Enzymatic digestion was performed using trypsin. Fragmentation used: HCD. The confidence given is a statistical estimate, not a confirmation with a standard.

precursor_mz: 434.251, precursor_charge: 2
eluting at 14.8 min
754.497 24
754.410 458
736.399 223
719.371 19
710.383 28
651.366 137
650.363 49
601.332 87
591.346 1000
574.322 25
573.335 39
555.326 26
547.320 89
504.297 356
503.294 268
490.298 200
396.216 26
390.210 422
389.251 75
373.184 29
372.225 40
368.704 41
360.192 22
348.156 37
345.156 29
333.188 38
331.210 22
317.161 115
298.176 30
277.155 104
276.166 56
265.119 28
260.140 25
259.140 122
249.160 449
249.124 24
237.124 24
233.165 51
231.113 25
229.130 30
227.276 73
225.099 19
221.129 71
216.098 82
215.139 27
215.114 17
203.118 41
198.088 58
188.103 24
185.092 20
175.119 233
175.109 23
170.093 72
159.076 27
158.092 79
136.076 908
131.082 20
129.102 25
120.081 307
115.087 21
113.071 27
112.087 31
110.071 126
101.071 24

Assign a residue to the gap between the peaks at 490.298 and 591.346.
Subtraction gives 101.048, which matches the residue mass of threonine (T) (101.048).

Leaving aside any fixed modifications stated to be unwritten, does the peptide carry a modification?
None to report.

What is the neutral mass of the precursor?
The calculation (m/z − 1.00728) × 2 returns 866.487 Da.

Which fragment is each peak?
y1 +R	175.119
y2 +T	276.166
y3 +I	389.251
y4 +T	490.298
y5 +T	591.346
y6 +Y	754.410
b2 +IY	277.155
y1-NH3	158.092
y3-NH3	372.225
y5-H2O	573.335
y6-H2O	736.399
y6-H2O²⁺	368.704
b3-H2O	360.192
b5-H2O	574.322
a2	249.160
internal TI	215.139
internal YT-CO	237.124
internal YT	265.119
Imm-R-NH3	112.087
Imm-Y	136.076

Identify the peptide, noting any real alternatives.
IYTTITR (prob. 0.99)
Probably mixed in: GGTFLGSAR, charge 2, m/z 433.23; its peaks: b3 216.098, y3 333.188, y4 390.210, y5 503.294, y6 650.363